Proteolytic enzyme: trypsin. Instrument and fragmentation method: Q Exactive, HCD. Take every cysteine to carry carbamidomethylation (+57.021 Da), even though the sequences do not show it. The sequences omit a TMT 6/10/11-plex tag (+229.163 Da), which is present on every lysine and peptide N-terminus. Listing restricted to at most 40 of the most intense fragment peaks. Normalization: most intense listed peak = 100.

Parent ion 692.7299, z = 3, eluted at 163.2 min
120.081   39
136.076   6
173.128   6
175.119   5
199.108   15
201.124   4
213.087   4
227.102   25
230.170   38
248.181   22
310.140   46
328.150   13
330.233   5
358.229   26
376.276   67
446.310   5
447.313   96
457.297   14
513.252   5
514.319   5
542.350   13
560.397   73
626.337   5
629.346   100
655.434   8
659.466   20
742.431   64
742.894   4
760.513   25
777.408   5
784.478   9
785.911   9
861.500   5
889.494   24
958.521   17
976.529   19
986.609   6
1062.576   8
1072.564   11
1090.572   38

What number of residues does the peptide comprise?
It has 15 residues.

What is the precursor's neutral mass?
First m/z − 1.00728, then × 3: 2075.168 Da.

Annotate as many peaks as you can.
629.346 b4; 447.313 y2; 560.397 y3; 376.276 y1; 742.431 b5; 310.140 internal-PET-H2O; 120.081 immonium F; 230.170 tag ion; 1090.572 b8; 358.229 b1; 760.513 y5; 227.102 internal-PE; 889.494 b6; 659.466 y4; 976.529 b7; 958.521 b7-H2O; 199.108 internal-PE-CO; 457.297 b2; 328.150 internal-PET; 1072.564 b8-H2O; 1062.576 a8; 986.609 y7; 173.128 internal-TV-CO; 514.319 b3; 330.233 y4^2+; 861.500 a6; 201.124 internal-TV

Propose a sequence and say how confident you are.
1. QVGDIFSNPETVLAK | 0.99

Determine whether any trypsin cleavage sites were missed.
It has none.